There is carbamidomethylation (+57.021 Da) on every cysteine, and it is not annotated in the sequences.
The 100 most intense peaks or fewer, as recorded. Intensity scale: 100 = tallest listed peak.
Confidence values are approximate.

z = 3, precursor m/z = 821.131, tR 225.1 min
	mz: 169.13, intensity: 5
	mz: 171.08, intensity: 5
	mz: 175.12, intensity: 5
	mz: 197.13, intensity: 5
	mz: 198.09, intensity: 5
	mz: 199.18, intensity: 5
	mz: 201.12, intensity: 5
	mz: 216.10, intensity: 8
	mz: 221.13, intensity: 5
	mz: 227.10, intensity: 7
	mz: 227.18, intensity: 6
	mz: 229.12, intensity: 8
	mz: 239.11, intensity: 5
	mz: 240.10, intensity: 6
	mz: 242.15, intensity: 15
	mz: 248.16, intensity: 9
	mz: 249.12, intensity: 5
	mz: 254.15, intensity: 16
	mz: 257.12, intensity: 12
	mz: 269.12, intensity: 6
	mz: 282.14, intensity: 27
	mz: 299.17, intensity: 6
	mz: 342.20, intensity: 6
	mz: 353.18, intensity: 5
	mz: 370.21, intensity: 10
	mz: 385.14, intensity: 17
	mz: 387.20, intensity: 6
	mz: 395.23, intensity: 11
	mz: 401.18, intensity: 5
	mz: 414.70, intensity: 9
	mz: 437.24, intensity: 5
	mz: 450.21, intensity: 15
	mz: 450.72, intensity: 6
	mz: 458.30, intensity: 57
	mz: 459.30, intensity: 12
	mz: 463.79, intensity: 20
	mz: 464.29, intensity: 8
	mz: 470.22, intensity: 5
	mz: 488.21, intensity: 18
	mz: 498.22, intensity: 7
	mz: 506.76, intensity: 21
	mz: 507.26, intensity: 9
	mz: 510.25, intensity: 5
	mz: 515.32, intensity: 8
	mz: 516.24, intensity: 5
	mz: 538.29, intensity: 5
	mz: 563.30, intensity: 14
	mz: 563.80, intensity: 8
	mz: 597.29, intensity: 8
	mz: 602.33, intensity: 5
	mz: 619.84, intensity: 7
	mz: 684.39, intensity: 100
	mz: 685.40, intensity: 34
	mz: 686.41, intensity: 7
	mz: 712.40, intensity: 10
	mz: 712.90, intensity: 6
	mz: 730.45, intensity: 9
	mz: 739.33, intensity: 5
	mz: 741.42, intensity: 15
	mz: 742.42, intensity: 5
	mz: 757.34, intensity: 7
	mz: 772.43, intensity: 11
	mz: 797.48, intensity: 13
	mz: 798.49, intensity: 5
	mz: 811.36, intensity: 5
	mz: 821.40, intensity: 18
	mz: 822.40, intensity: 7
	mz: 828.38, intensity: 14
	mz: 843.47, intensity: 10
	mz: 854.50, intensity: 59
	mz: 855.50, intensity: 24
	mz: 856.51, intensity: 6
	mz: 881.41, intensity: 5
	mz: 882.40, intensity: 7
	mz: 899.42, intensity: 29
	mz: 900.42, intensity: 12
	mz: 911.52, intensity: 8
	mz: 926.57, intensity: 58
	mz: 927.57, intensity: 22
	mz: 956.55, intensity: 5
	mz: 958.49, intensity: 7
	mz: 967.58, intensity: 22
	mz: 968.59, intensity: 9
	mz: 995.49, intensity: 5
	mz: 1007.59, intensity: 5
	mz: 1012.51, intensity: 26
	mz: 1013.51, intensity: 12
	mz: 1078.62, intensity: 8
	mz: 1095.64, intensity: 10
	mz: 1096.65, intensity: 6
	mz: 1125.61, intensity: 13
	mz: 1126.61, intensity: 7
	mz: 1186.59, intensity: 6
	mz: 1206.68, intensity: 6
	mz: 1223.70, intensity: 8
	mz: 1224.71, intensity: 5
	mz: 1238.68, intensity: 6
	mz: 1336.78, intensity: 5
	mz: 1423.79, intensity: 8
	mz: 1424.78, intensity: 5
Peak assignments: none made
Leading candidate: unidentified
Neutral mass: 2460.371 Da

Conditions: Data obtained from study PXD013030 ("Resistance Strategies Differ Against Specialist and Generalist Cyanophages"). Conditions of this sample: organism: Synechococcus; treatment: cyanophage infection. The proteins had been digested by trypsin. Fragmentation: HCD; instrument: Q Exactive.